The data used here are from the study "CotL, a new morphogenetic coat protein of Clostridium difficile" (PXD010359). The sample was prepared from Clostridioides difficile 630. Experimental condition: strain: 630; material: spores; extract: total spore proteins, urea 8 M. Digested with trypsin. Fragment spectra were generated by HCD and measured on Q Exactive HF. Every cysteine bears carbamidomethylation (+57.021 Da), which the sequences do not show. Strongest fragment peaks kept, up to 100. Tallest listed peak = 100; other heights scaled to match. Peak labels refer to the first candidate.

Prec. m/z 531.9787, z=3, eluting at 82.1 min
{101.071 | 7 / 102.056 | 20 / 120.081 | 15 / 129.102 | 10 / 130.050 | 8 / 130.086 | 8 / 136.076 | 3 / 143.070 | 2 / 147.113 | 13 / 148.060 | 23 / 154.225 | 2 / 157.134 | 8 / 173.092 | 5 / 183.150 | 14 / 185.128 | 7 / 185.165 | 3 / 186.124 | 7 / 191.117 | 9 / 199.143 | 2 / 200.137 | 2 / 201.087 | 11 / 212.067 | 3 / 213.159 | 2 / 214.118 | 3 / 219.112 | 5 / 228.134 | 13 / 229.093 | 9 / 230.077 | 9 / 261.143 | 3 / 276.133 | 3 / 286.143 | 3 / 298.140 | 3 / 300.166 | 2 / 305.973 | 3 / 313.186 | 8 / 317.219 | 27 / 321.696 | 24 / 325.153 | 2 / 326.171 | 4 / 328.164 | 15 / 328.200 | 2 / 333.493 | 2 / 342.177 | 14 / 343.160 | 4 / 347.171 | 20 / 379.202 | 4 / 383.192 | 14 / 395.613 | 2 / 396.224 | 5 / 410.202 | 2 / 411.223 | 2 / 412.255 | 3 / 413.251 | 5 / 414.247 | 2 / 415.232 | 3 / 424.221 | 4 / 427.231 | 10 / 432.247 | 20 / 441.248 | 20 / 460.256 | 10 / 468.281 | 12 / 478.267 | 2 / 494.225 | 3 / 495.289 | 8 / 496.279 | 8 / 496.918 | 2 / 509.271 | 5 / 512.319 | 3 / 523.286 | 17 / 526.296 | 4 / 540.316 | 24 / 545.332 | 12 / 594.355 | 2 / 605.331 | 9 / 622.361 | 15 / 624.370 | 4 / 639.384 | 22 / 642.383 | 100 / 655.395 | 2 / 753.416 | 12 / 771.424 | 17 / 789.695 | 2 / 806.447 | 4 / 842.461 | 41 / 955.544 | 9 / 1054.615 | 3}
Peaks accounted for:
  147.113 y1+ +K
  317.219 y3+ +GL
  432.247 y4+ +D
  545.332 y5+ +I
  642.383 y6+ +P
  321.696 y6++
  771.424 y7+ +E
  842.461 y8+ +A
  955.544 y9+ +I
  1054.615 y10+ +V
  228.134 b2+ +LN
  342.177 b3+ +N
  441.248 b4+ +V
  540.316 b5+ +V
  639.384 b6+ +V
  129.102 y1-H2O+
  130.086 y1-NH3+
  624.370 y6-H2O+
  313.186 y6-NH3++
  753.416 y7-H2O+
  325.153 b3-NH3+
  424.221 b4-NH3+
  523.286 b5-NH3+
  622.361 b6-NH3+
  200.137 a2+
  413.251 a4+
  512.319 a5+
  526.296 parent-NH3+++
  157.134 int IA-CO
  173.092 int AE-CO
  185.128 int IA
  185.165 int VI-CO
  186.124 int NV-CO
  199.143 int VV
  201.087 int AE
  213.159 int VI
  214.118 int NV
  229.093 int NN
  298.140 int AEP
  326.171 int PID
  328.164 int NNV
  383.192 int PIDG
  411.223 int IAEP
  412.255 int NVVV
  427.231 int NNVV
  496.279 int PIDGL
  102.056 imm E
Best hit: LNNVVVIAEPIDGLK
Probability: 0.99
Runners-up: nothing close
PTMs: none
Calculated monoisotopic mass: 1592.9138 Da
Error: +0.3 ppm
Bonds covered: 12 of 14
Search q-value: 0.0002
Species: Clostridioides difficile
Measured neutral mass: 1592.914 Da